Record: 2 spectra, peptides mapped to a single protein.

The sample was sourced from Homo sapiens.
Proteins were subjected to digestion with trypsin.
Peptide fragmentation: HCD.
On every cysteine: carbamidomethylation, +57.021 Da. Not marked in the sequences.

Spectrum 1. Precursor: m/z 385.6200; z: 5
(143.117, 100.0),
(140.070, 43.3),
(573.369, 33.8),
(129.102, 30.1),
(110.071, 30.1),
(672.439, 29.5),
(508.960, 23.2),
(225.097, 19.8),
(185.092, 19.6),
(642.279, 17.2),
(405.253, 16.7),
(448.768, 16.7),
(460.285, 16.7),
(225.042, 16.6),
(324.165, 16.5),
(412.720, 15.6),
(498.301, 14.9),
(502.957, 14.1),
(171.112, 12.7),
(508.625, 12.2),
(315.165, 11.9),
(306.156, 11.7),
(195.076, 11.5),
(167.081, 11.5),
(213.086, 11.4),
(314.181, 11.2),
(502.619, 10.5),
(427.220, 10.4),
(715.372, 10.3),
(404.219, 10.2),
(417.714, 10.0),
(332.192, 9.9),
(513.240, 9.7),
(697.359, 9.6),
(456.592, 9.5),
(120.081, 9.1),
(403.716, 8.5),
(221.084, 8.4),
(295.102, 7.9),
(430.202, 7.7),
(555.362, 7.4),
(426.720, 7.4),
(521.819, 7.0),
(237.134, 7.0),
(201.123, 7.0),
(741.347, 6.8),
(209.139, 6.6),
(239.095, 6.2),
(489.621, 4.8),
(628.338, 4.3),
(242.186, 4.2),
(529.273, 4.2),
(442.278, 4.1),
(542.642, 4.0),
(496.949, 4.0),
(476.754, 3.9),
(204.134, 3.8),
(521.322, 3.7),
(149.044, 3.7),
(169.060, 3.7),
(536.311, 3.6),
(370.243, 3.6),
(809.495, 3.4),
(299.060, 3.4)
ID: GLETGSREVVSHVIKQGK - strong, 90%
Peak labels:
mz,ion
143.117,a2
573.369,y5
129.102,y1-H2O
110.071,imm H
672.439,y6
405.253,y7(2+)
448.768,y8(2+)
460.285,y4
324.165,VSH internal
498.301,y9(2+)
171.112,b2
508.625,y14(3+)
315.165,y3-NH3
306.156,VSH-H2O internal
314.181,y3-H2O
332.192,y3
430.202,GSRE internal
489.621,y13(3+)
442.278,y4-H2O
204.134,y2
370.243,IKQ internal
809.495,y7

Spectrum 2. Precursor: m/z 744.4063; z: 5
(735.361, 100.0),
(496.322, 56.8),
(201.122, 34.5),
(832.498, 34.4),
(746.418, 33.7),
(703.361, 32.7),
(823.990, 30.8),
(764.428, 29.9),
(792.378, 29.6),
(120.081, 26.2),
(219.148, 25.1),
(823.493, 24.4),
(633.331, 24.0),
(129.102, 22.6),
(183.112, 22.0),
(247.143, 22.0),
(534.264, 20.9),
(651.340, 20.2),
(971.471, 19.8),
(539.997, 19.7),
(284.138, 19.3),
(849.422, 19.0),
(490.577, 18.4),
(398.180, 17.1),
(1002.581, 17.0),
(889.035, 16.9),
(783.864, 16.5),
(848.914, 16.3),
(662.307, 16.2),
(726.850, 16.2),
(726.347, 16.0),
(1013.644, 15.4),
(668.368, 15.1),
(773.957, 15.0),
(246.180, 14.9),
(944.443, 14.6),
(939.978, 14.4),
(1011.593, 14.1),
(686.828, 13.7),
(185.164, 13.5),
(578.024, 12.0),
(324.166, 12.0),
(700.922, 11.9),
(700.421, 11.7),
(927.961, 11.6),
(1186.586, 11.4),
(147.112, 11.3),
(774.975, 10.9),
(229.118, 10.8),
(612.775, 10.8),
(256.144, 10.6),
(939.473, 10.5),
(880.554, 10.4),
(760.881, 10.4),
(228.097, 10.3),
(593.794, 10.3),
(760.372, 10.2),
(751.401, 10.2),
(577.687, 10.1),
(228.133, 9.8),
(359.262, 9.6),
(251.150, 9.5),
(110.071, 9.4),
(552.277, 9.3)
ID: EVVSHVIKQGKIVFVLSSALNPWNKEM[Oxidation]GDHLVK - very strong, 99%
Peak labels:
mz,ion
735.361,y12(2+)
496.322,y4
201.122,a2
832.498,b15(2+)
746.418,b7-H2O
703.361,y12-CH4SO(2+)
823.990,b15-NH3(2+)
764.428,b7
792.378,y13(2+)
120.081,imm F
219.148,VF-CO internal
823.493,b15-H2O(2+)
633.331,b6-H2O
129.102,y1-H2O
247.143,VF internal
534.264,b5-H2O
651.340,b6
971.471,y17(2+)
284.138,PW internal
849.422,y14(2+) 13C
490.577,y12(3+)
398.180,NPW internal
1002.581,b9-H2O
889.035,b16(2+)
783.864,y13-NH3(2+)
848.914,y14(2+)
726.850,y12-NH3(2+)
726.347,y12-H2O(2+)
668.368,y6
773.957,b14-H2O(2+)
246.180,y2
944.443,y8
939.978,y17-CH4SO(2+) 13C
1011.593,b19(2+)
686.828,y11(2+)
324.166,VSH internal
700.922,b13-NH3(2+)
700.421,b13-H2O(2+)
927.961,y16(2+)
1186.586,y10
147.112,y1
229.118,b2
256.144,PW-CO internal
939.473,y17-CH4SO(2+)
593.794,y10(2+)
751.401,y7-CH4SO
228.133,LN internal
359.262,y3
251.150,HL internal
110.071,imm H
552.277,b5

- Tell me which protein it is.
  4-hydroxyphenylpyruvate dioxygenase (HPD, P32754).

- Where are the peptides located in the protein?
  GLETGSREVVSHVIKQGK (49-66), EVVSHVIKQGKIVFVLSSALNPWNKEMGDHLVK (56-88).

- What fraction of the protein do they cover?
  10% of the protein: 40 of 393 residues.